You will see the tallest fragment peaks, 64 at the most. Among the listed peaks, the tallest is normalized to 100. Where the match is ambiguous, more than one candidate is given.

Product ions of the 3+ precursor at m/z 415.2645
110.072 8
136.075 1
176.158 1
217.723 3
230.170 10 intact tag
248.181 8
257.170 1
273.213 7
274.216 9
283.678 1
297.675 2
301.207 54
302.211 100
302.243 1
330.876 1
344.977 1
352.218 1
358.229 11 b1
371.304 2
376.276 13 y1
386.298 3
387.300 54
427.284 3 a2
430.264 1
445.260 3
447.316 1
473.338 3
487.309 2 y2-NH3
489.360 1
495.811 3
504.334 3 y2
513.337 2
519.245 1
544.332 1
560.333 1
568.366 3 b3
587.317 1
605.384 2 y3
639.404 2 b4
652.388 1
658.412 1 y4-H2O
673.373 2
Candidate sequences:
#1 [TMT6plex]-QPLATQK[TMT6plex] - highly likely
Error: +1.2 ppm; Explained intensity: 15%; Neutral mass: 1242.772 Da; Residues the ladder does not order: P2-L3

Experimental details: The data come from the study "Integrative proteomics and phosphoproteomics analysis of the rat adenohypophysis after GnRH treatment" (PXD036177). The sample was obtained from Rattus norvegicus. The sample was digested using trypsin. Fragmentation: HCD; instrument: Q Exactive HF.